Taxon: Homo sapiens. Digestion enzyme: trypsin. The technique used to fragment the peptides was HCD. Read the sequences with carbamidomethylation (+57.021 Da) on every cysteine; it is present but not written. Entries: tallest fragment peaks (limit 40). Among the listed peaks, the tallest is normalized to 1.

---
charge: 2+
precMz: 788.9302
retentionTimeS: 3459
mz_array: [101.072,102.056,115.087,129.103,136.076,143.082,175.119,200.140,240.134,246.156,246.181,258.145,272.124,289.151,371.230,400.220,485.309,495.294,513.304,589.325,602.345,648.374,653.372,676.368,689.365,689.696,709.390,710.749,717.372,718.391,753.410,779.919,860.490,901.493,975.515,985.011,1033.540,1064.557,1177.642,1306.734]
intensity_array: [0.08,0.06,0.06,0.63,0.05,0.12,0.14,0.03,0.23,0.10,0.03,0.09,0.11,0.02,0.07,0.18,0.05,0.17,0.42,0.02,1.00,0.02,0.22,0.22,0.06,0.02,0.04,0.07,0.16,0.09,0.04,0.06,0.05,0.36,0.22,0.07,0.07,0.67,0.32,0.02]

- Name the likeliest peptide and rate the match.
  AAEKLYLADPMKAR
How sure: 0.99

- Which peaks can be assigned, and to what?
  y1	175.12
y2	246.16
y5	602.35
y6	717.37
y8	901.49
y9	1064.56
y10	1177.64
y10²⁺	589.33
y11²⁺	653.37
y13²⁺	753.41
b2	143.08
b3	272.12
b4	400.22
b5	513.30
b6	676.37
b8	860.49
b9	975.52
b5-H2O	495.29
a2	115.09
a5	485.31
a6	648.37
prec-H2O²⁺	779.92
int KA	200.14
int EK-H2O	240.13
int EK	258.15
int EKL	371.23
E immonium	102.06
Y immonium	136.08

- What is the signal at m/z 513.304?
  The signal at m/z 513.304 is annotated b5: the first 5 residues (AAEKL), charge 1+.

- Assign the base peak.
  m/z 602.345 = y5; the last 5 residues (PMKAR), charge 1+.

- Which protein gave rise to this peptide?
  Signal recognition particle 9 kDa protein (SRP9, P49458), residues 13 to 26.